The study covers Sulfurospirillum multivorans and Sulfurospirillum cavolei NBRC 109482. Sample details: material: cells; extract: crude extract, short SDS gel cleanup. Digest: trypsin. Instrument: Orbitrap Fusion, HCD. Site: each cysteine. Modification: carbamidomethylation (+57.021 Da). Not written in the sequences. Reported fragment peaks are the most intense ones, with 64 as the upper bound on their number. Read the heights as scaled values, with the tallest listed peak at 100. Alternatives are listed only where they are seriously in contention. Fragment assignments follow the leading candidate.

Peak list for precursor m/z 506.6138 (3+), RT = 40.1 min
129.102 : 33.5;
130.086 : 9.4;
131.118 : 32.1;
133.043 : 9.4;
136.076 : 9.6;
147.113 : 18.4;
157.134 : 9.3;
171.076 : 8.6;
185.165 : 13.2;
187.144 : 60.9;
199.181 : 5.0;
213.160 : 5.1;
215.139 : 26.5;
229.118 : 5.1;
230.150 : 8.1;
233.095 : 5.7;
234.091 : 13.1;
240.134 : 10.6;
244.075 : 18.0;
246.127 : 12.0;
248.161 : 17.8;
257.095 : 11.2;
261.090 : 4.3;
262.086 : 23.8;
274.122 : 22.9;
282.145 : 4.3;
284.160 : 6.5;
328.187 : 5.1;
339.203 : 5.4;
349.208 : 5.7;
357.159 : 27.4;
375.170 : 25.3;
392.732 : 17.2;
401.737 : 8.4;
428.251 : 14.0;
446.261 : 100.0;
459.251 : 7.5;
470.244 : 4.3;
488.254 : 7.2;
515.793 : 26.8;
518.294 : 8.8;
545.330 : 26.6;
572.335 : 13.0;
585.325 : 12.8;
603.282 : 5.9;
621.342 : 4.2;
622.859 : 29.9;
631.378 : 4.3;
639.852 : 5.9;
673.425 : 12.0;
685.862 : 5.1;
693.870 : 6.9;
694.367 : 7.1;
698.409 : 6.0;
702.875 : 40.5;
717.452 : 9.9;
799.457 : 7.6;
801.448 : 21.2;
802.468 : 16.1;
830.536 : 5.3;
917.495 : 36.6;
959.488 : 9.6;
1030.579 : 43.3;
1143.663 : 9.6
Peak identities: 147.113 is y1 +K; 248.161 is y2 +T; 349.208 is y3 +T; 446.261 is y4 +P; 545.330 is y5 +V; 673.425 is y6 +K; 802.468 is y7 +E; 401.737 is y7^2; 917.495 is y8 +D; 459.251 is y8^2; 1030.579 is y9 +L; 515.793 is y9^2; 1143.663 is y10 +I; 572.335 is y10^2; 622.859 is y11^2 +T; 702.875 is y12^2 +C; 274.122 is b2 +IC; 375.170 is b3 +T; 488.254 is b4 +I; 129.102 is y1-18; 130.086 is y1-17; 230.150 is y2-18; 428.251 is y4-18; 392.732 is y7-18^2; 693.870 is y12-18^2; 694.367 is y12-17^2; 357.159 is b3-18; 470.244 is b4-18; 246.127 is a2; 187.144 is internal TI-28; 215.139 is internal TI; 229.118 is internal LD; 234.091 is internal CT-28; 244.075 is internal CT-18; 262.086 is internal CT; 133.043 is C(cam) immonium
Peptide: ICTILDEKVPTTK - confident
Modifications: only the fixed ones
Formula: C66H116N16O22S
Theoretical neutral mass: 1516.8171 Da
Explained intensity: 76%
Bonds covered: 12 of 12
Organism: Sulfurospirillum multivorans
Measured neutral mass: 1516.820 Da